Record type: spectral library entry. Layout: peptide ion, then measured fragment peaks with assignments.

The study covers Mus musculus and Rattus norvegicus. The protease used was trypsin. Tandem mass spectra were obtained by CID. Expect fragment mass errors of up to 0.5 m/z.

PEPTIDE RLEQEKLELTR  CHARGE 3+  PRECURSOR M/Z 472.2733
169.09	0.12
175.04	0.35 [y1]
199.06	0.12
226.03	0.14
227.03	0.13
240.06	0.10
244.12	0.13
246.09	0.14
255.06	0.10
270.11	0.14 [b2]
298.07	0.17
326.06	0.11
357.37	0.13
358.27	0.11
370.87	0.12
372.93	0.15
380.26	0.11 [y6^2]
384.26	0.11
389.22	0.47 [y3]
399.26	0.19 [b3]
412.05	0.14
414.90	0.11
422.36	0.11
423.22	0.10
427.33	0.12
431.49	0.10
435.39	0.15
437.30	0.19
438.27	0.18
439.26	0.11
440.37	0.64 [b7-18^2]
441.29	0.12
443.48	0.13
444.41	0.24
445.45	0.17
446.44	0.12
449.36	0.33 [b7^2]
495.56	0.12
500.06	0.25
513.75	0.13 [b8^2]
518.28	1.00 [y4]
519.33	0.17 [y4+i]
527.31	0.31 [b4]
546.69	0.19
556.90	0.45
558.03	0.17
559.03	0.16
574.32	0.15
590.06	0.11
594.73	0.11
595.56	0.10
599.41	0.11
602.54	0.14
607.51	0.16
608.45	0.15
631.33	0.80 [y5]
632.32	0.15 [y5+i]
656.33	0.52 [b5]
657.32	0.15 [b5+i]
658.30	0.12
673.39	0.19
731.39	0.11
744.38	0.44
784.41	0.19 [b6]
Certainty: high